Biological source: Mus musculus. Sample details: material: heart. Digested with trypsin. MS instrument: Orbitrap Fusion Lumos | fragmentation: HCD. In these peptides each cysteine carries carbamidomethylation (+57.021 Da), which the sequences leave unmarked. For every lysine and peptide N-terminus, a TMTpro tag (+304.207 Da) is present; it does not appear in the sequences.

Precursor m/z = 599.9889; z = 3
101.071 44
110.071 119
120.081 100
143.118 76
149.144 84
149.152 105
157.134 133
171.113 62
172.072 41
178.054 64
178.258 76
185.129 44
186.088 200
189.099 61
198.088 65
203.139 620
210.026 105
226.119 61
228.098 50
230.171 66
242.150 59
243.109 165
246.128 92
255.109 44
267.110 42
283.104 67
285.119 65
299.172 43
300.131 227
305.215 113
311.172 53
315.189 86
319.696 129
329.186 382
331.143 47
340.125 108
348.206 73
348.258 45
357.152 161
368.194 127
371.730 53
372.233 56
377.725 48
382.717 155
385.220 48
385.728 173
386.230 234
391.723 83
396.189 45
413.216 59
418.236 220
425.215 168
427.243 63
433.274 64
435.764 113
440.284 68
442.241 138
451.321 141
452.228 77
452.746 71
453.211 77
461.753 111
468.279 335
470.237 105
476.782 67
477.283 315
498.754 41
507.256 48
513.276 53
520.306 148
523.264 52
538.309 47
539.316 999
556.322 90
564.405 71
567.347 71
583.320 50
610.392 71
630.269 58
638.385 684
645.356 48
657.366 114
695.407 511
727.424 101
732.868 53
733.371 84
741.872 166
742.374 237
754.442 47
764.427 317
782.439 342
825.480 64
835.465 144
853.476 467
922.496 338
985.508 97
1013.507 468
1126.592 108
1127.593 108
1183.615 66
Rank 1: YAVGSACIGGGQGIAL
Certainty: firm
PTMs: only the fixed ones
Formula: C72[13C]7H129N19[15N]2O24S
Calculated mass: 1796.9416 Da
Error: +1.8 ppm
Cleavages seen: 10 of 15
Species: Mus musculus
Precursor neutral mass: 1796.945 Da
Termini: one end was not made by the enzyme
Residues the ladder does not order: G10-I14, A15-L16
Peak assignments: 101.07: Q immonium, 172.07: GGG internal, 185.13: y2-H2O, 203.14: y2, 242.15: GIA internal, 243.11: GGQ internal, 299.17: QGI internal, 300.13: GGGQ internal, 305.22: whole tag, 331.14: CIG internal, 440.28: a1, 468.28: b1, 539.32: b2, 610.39: a3, 638.39: b3, 695.41: b4, 754.44: a5, 764.43: b5-H2O, 782.44: b5, 825.48: a6, 835.47: b6-H2O, 853.48: b6, 985.51: a7, 1013.51: b7, 1126.59: b8, 1127.59: b8 isotope, 1183.62: b9